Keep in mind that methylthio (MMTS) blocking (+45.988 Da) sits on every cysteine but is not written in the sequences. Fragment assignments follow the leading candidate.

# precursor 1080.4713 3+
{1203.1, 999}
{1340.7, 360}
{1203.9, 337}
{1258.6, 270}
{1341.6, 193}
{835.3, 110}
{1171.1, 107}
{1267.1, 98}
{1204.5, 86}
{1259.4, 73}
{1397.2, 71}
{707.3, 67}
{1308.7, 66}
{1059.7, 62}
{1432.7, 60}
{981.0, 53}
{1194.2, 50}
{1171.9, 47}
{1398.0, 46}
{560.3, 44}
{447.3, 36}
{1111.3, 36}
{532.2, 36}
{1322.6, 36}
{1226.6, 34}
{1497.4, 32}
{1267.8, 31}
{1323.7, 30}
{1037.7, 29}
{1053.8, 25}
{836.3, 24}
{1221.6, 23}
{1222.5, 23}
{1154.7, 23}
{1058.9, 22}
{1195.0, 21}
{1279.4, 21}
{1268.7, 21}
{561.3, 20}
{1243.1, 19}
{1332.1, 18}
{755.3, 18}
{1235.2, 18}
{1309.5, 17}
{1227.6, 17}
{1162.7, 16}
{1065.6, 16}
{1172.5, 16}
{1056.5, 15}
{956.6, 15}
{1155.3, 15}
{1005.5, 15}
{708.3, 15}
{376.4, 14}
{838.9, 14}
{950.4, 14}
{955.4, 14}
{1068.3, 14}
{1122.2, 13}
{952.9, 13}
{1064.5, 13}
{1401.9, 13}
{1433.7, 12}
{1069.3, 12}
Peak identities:
ion	m/z
b4	447.3
a5	532.2
b5	560.3
b5 isotope	561.3
b6	707.3
b6 isotope	708.3
b7	835.3
b7 isotope	836.3
y17²⁺	981.0
y18²⁺	1037.7
y19²⁺	1111.3
y20²⁺	1154.7
y21²⁺	1203.1
y10-NH3	1204.5
y10	1221.6
y22²⁺	1267.1
a12	1308.7
y23²⁺	1340.7
y24²⁺	1397.2
y25²⁺	1432.7
y26²⁺	1497.4
Best hit: CPEALFQPSFLGM[+15.9949]ESCGIHETVYNSIMK (0.90)
Modifications: oxidation on M13; Molecular formula: C140H215N33O43S6; Theoretical neutral mass: 3238.3976 Da; Matched intensity: 56%; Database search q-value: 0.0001; Precursor neutral mass: 3238.392 Da

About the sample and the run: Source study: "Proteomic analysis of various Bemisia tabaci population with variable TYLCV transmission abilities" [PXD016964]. Sample species: Bemisia tabaci. Conditions of this sample: material: whole adult insects; medium: cotton seedlings. Proteins were cut into peptides with trypsin. Spectra from LTQ Orbitrap Velos. Low-resolution MS/MS; allow 0.5 m/z on fragment masses.